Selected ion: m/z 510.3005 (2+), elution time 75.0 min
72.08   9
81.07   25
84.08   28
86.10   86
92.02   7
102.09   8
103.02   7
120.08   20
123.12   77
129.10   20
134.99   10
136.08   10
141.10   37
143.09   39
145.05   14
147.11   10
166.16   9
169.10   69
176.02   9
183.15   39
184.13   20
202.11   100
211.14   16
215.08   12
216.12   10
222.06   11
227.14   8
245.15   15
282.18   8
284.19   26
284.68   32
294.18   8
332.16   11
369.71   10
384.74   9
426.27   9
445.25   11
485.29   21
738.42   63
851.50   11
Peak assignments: {"y1 +K": 147.11, "y2 +F": 294.18, "y6": 738.42, "y6^2+": 369.71, "y7 +L": 851.50, "b2 +AP": 169.10, "b3 +L": 282.18, "y1-H2O": 129.10, "a2": 141.10, "internal PSF": 332.16, "internal LPSF": 445.25, "Imm-K-NH3": 84.08, "Imm-L/I": 86.10, "Imm-F": 120.08}
Proposed peptide: APLPSFLFK [confident, 98%]
Modified residues: none
Chemical formula: C52H78N10O11
Error: +1.3 ppm
Share of listed intensity explained: 41%
Species: Ectocarpus siliculosus
Neutral mass: 1018.586 Da

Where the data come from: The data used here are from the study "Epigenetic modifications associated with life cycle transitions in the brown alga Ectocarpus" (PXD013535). Source species: Ectocarpus siliculosus. The sample: strain: Ec32; material: histones from isolated nuclei; extract: acid-extracted histones, SDS-PAGE gel band, protease digest. Protein cleavage by trypsin. Fragmentation: HCD; instrument: Q Exactive HF-X.